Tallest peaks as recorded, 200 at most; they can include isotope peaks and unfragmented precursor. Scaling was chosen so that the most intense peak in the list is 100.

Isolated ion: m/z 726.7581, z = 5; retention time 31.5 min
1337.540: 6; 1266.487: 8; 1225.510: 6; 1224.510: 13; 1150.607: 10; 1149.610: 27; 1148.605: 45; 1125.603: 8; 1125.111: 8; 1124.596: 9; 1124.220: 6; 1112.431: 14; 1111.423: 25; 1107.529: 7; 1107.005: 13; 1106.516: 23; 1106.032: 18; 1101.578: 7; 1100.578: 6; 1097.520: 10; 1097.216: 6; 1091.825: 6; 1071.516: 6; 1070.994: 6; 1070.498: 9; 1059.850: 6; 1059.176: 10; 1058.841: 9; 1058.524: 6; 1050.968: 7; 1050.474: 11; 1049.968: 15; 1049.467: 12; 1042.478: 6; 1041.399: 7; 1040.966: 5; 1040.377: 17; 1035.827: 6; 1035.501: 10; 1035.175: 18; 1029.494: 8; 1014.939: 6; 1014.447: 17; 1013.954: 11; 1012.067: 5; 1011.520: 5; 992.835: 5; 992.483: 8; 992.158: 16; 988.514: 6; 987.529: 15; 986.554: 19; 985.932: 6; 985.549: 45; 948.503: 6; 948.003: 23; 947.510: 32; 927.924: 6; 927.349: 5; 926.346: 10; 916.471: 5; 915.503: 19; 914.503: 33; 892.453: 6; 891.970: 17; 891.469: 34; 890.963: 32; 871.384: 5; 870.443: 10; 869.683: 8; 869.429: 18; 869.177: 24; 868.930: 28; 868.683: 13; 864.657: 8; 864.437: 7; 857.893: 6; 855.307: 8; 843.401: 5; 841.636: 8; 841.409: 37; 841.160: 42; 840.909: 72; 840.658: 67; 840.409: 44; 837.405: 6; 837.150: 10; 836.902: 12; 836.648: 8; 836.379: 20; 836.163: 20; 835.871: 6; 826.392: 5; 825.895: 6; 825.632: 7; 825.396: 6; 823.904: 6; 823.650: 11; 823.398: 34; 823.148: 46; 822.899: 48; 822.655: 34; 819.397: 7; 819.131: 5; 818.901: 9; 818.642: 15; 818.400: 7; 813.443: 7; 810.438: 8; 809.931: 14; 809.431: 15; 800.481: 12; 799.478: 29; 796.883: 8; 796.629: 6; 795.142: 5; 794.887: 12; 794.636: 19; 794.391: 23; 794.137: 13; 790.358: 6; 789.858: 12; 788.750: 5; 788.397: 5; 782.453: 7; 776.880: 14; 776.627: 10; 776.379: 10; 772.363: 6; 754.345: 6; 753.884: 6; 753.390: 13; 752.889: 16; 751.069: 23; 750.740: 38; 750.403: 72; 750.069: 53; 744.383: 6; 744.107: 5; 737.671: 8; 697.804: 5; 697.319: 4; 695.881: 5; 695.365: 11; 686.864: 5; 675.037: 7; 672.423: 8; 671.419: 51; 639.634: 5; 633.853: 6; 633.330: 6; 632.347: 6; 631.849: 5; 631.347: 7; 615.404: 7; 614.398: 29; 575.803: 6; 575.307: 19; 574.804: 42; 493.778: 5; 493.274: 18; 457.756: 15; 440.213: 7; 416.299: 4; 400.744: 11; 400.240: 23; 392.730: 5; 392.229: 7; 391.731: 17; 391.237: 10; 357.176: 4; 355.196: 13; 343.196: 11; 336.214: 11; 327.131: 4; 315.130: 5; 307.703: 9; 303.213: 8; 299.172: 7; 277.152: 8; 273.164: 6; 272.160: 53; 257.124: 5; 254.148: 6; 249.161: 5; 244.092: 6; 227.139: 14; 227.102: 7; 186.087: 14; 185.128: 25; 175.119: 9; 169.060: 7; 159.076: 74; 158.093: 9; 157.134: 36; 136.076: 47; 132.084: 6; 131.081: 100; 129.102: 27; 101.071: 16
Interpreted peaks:
* 175.119 = y1
* 303.213 = y2
* 416.299 = y3
* 614.398 = y5
* 307.703 = y5 2+
* 671.419 = y6
* 336.214 = y6 2+
* 799.478 = y7
* 400.240 = y7 2+
* 914.503 = y8
* 457.756 = y8 2+
* 985.549 = y9
* 493.274 = y9 2+
* 1148.605 = y10
* 574.804 = y10 2+
* 631.347 = y11 2+
* 752.889 = y13 2+
* 809.431 = y14 2+
* 890.963 = y15 2+
* 947.510 = y16 2+
* 1124.596 = y19 2+
* 750.069 = y19 3+
* 159.076 = b2
* 272.160 = b3
* 343.196 = b4
* 158.093 = y1-NH3
* 782.453 = y7-NH3
* 391.237 = y7-H2O 2+
* 391.731 = y7-NH3 2+
* 686.864 = y12-NH3 2+
* 744.383 = y13-NH3 2+
* 254.148 = b3-H2O
* 440.213 = b5-NH3
* 131.081 = a2
* 157.134 = AL-CO internal
* 185.128 = AL internal
* 186.087 = AN internal
* 227.102 = PE internal
* 244.092 = EN internal
* 249.161 = LY-CO internal
* 257.124 = ANA internal
* 277.152 = LY internal
* 299.172 = LAN internal
* 315.130 = NAE internal
* 355.196 = PEK internal
* 357.176 = IDQ internal
* 101.071 = imm(Q)
* 136.076 = imm(Y)
* 132.084 = a2 isotope
* 273.164 = b3 isotope
* 392.229 = y7-NH3 2+ isotope
* 392.730 = y7-NH3 2+ 2nd isotope
* 400.744 = y7 2+ isotope
* 493.778 = y9 2+ isotope
* 575.307 = y10 2+ isotope
* 575.803 = y10 2+ 2nd isotope
* 615.404 = y5 isotope
* 631.849 = y11 2+ isotope
* 632.347 = y11 2+ 2nd isotope
* 672.423 = y6 isotope
* 750.403 = y19 3+ isotope
* 750.740 = y19 3+ 2nd isotope
* 751.069 = y19 3+ 3rd isotope
* 753.390 = y13 2+ isotope
* 800.481 = y7 isotope
* 809.931 = y14 2+ isotope
* 810.438 = y14 2+ 2nd isotope
* 891.469 = y15 2+ isotope
* 891.970 = y15 2+ 2nd isotope
* 915.503 = y8 isotope
* 986.554 = y9 isotope
* 1149.610 = y10 isotope
* 1150.607 = y10 2nd isotope
Top candidate: SALANAENNHNMDPEKLYIDQIYADQGPTLKR
Estimated confidence: firm
Calculated monoisotopic mass: 3628.7580 Da | Precursor error: -1.1 ppm | Explained intensity: 48% | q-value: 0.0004 | From protein: Large ribosomal subunit protein uL22 (rplV, A0A4P9C8J4) | Observed mass: 3628.754 Da

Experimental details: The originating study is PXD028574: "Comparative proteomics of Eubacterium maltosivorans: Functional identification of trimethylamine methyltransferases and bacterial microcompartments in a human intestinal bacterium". Material from Eubacterium maltosivorans was analysed. Recorded for this sample: material: cells; medium: basal medium with 2.5 g/L peptone and 2.5 g/L yeast extract; treatment: betaine; dose: 20 mM; time: late exponential phase. Protease: trypsin. Run on Orbitrap Exploris 480, fragmented with HCD.